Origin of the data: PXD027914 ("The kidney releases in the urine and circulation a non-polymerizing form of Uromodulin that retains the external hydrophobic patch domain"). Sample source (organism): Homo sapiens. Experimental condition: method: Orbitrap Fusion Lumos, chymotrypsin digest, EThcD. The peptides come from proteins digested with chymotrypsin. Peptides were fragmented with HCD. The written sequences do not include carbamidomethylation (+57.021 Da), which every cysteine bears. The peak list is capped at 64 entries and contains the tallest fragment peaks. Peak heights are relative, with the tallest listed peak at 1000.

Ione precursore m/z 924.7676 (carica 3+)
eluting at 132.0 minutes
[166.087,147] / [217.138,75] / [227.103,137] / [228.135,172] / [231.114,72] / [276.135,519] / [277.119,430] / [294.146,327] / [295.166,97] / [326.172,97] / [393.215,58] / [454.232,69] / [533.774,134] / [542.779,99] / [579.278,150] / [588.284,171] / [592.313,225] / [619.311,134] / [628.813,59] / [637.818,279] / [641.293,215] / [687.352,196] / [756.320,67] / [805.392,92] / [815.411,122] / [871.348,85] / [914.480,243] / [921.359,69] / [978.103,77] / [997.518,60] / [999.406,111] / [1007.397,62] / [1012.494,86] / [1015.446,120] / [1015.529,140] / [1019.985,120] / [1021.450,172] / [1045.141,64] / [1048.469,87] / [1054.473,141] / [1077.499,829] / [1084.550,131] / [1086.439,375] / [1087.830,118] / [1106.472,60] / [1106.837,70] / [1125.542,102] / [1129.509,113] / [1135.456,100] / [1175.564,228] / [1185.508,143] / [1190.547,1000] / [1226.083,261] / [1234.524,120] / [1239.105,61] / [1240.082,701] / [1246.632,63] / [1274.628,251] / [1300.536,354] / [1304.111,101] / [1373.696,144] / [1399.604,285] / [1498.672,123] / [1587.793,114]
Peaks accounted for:
166.087 → y1 +F
294.146 → y2 +Q
393.215 → y3 +V
619.311 → y5 +PE
871.348 → y7 +D(+21.98)D
999.406 → y8 +Q
1086.439 → y9 +S
1185.508 → y10 +V
1300.536 → y11 +D
1399.604 → y12 +V
1498.672 → y13 +V
815.411 → b7
914.480 → b8 +V
1015.529 → b9 +T
1175.564 → b10 +C
588.284 → b10^2
1274.628 → b11 +V
637.818 → b11^2
1373.696 → b12 +V
687.352 → b12^2
1587.793 → b14 +VD
1019.985 → b18^2
1077.499 → b19^2 +D
1190.547 → b21^2 +PE
1240.082 → b22^2 +V
1304.111 → b23^2 +Q
276.135 → y2-H2O
277.119 → y2-NH3
997.518 → b9-H2O
579.278 → b10-H2O^2
628.813 → b11-H2O^2
217.138 → a2
1246.632 → a11
227.103 → PE internal
228.135 → VQ internal
326.172 → PEV internal
454.232 → PEVQ internal
Suggested sequence: MISRTPEVTCVVVDVSQDDPEVQF with a sodium ion in place of a proton (+21.982 Da); the site is not settled [90%]
Neutral mass: 2771.281 Da